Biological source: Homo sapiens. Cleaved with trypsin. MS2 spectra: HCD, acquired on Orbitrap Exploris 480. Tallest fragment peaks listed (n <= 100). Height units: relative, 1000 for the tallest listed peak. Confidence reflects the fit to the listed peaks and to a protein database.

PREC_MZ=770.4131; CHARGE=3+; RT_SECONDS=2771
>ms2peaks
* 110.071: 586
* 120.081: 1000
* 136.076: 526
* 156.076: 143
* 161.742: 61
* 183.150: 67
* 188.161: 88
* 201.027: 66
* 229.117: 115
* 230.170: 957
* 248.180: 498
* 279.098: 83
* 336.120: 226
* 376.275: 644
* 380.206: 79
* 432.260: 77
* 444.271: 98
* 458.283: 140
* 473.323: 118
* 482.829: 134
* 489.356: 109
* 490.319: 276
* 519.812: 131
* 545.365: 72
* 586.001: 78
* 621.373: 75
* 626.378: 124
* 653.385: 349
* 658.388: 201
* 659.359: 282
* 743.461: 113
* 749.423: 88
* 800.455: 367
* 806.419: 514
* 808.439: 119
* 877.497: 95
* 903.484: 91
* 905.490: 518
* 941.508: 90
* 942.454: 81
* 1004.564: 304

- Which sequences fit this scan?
  [TMT6plex]-VDGTGFVVYDGAVFYNK[TMT6plex]
Confidence: 99%

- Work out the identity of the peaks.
  120.081 imm(F) | 136.076 imm(Y) | 230.170 cleaved tag | 279.098 internal-YD | 336.120 internal-YDG | 376.275 y1 | 444.271 b2 | 490.319 y2 | 653.385 y3 | 659.359 b5 | 800.455 y4 | 806.419 b6 | 877.497 a7 | 905.490 b7 | 1004.564 b8

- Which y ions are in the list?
  y1, y2, y3 and y4.

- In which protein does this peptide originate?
  Adhesion G protein-coupled receptor L1 (ADGRL1, O94910), residues 211 to 227.